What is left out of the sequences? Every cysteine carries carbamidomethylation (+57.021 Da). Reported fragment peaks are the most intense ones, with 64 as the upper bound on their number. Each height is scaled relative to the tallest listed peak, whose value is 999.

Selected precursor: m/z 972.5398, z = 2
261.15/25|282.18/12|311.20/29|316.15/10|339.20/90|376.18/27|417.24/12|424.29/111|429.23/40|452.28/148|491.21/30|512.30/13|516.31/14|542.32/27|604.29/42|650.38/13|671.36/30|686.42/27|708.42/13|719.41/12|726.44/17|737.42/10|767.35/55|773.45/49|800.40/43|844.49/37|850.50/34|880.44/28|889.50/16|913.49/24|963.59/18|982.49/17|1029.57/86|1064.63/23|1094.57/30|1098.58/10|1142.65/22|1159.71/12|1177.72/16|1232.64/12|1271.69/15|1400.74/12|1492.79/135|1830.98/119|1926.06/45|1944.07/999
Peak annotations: 261.15 y2 +NK; 376.18 y3 +N(deam); 491.21 y4 +D; 604.29 y5 +L; 767.35 y6 +Y; 880.44 y7 +L; 1094.57 y9 +LT; 1492.79 y13; 1830.98 y17; 282.18 b3 +LPA; 339.20 b4 +G; 452.28 b5 +L; 650.38 b7 +PT; 737.42 b8 +S; 850.50 b9 +L; 963.59 b10 +L; 1064.63 b11 +T; 1177.72 b12 +L; 719.41 b8-18; 1159.71 b12-18; 424.29 a5; 1944.07 p; 512.30 int(PTSLL)
Candidate: LPAGLPTSLLTLYLDN(deam)NK (90%) / LPAGLPTSLLTLYLDNN(deam)K (10%)
The fragments leave the site open.
Elemental formula: C89H146N20O28; Calculated monoisotopic mass: 1943.0615 Da; Matched intensity: 77%; Protein match: Lumican (Lum, P51885); Location: 199-216; Stretches of unproven order: P2-A3, P6-T7, N17-K18

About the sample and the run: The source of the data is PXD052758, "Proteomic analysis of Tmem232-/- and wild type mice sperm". The sample is from Mus musculus. Recorded for this sample: material: sperm from caudal epididymis; time: 8 weeks old; multiplexed genotypes: Tmem232 knockout and wild type. The protease here was trypsin. For these measurements the instrument was timsTOF Pro. Processing: isotope clusters collapsed and converted to charge 1; other peaks left as measured.